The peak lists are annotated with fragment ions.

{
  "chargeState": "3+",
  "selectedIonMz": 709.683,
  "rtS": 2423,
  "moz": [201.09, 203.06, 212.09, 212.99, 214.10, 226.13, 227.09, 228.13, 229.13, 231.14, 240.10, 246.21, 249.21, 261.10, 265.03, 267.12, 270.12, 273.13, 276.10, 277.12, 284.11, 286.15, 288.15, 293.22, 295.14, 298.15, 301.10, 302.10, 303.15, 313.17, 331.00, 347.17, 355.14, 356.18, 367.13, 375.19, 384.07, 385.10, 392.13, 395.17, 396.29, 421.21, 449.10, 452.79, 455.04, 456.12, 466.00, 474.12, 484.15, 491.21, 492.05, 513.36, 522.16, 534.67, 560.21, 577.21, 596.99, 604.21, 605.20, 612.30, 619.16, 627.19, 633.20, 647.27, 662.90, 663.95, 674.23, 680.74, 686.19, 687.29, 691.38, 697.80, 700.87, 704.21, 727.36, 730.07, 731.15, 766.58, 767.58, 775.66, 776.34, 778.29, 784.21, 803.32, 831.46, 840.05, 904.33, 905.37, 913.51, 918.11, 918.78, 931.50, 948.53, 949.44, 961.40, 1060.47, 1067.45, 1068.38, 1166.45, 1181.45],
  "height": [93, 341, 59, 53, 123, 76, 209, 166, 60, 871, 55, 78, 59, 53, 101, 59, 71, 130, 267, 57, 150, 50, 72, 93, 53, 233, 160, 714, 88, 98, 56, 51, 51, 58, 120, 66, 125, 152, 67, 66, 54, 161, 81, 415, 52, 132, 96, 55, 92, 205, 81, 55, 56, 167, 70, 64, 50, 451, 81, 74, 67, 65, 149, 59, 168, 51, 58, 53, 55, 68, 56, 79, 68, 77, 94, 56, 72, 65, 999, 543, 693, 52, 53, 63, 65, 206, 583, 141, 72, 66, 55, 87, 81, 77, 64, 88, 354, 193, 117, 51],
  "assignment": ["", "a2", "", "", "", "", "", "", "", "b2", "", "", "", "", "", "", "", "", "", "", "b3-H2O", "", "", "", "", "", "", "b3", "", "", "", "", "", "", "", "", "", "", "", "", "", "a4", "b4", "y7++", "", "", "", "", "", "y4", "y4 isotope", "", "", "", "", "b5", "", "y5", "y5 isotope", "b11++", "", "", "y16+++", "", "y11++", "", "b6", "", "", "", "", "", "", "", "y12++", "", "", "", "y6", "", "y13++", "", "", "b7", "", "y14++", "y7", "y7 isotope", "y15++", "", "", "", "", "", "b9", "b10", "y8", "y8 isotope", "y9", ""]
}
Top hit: TEAFKPEASVYHYINMAR
Certainty: very high, 99%
Modifications: none | Calculated mass: 2126.0255 Da | Backbone bonds with an ion: 12 of 17 | Measured neutral mass: 2126.027 Da | Residues whose order the peaks leave open: T1-E2, A8-S9, N15-R18

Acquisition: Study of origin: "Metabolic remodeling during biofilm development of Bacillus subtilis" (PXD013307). Taxonomy: Bacillus subtilis subsp. subtilis NCIB 3610 = ATCC 6051 = DSM 10. Enzymatic digestion was performed using trypsin. Fragmentation used: HCD. Fragment m/z values are accurate only to about 0.5.